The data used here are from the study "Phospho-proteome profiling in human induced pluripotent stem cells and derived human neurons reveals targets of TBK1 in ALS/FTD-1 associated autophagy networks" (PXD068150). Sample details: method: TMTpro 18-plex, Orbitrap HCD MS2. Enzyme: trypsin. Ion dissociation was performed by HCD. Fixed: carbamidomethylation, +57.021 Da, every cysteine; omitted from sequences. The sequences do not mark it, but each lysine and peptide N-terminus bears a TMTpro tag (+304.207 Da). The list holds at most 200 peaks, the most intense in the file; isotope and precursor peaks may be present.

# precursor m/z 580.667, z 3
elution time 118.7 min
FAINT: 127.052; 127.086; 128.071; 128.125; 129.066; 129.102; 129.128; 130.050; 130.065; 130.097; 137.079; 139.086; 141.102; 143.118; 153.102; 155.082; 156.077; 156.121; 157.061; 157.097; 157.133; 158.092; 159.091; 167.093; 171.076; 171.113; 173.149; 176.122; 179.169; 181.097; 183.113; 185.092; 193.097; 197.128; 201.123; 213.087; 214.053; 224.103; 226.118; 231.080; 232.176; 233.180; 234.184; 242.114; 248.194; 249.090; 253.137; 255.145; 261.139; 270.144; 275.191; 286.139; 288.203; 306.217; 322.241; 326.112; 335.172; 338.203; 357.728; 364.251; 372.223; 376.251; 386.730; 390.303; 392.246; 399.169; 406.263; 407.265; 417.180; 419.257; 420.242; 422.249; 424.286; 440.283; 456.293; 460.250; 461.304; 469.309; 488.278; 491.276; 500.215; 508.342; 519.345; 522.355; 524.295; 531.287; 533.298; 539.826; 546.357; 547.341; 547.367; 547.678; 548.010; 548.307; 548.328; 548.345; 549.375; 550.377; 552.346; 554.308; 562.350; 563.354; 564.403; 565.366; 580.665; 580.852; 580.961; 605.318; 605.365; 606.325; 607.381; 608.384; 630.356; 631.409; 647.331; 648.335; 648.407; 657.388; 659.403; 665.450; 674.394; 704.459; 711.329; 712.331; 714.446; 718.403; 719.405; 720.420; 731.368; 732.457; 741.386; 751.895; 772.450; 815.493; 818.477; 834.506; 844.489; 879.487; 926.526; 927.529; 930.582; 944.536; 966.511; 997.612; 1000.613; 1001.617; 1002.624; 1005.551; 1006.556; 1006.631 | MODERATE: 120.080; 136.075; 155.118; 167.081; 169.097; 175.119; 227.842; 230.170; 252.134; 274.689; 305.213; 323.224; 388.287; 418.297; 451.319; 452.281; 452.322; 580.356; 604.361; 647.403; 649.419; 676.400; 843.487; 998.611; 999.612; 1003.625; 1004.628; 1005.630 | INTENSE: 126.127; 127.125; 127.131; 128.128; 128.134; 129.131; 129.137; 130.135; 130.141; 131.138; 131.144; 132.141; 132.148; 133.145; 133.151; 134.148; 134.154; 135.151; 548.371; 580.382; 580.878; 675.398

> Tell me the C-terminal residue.
K = lysine.

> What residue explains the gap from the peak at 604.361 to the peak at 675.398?
Difference 71.037, in line with alanine (A) (residue mass 71.037).

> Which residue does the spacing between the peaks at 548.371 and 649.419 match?
The distance between the peaks is 101.048, which fits the residue mass of threonine (T), 101.048.

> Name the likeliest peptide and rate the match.
LEGAPATM(+15.99)TPK - 99%

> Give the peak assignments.
y1 = 451.319; y2 = 548.371; y2^2+ = 274.689; y3 = 649.419; y7^2+ = 533.298; b1 = 418.297; b2 = 547.341; b3 = 604.361; b4 = 675.398; b5 = 772.450; b6 = 843.487; b7 = 944.536; y3-H2O = 631.409; y4-CH4SO = 732.457; y5-H2O = 879.487; y7-H2O^2+ = 524.295; b4-H2O = 657.388; b7-H2O = 926.526; a1 = 390.303; a2 = 519.345; a4 = 647.403; a6 = 815.493; precursor^3+ = 580.665; GAP internal = 226.118; PAT-H2O internal = 252.134; PAT internal = 270.144; PATM(+15.99) internal = 417.180; cleaved tag = 305.213; reporter = 126.127; reporter = 127.125; reporter = 127.131; reporter = 128.125; reporter = 128.128; reporter = 128.134; reporter = 129.128; reporter = 129.131; reporter = 129.137; reporter = 130.135; reporter = 130.141; reporter = 131.138; reporter = 131.144; reporter = 132.141; reporter = 132.148; reporter = 133.145; reporter = 133.151; reporter = 134.148; reporter = 134.154; reporter = 135.151; PAT-H2O internal isotope = 253.137; y2^2+ isotope = 275.191; cleaved tag isotope = 306.217; y1 isotope = 452.322; y2 isotope = 549.375; y2 2nd isotope = 550.377; b3 isotope = 605.365; a4 isotope = 648.407; b4 isotope = 676.400; b6 isotope = 844.489; b7-H2O isotope = 927.529

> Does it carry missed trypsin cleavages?
Zero missed sites.

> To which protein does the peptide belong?
Protein MCM10 homolog (MCM10, Q7L590), residues 617 to 627.

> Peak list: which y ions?
y1, y2, y3 and y7.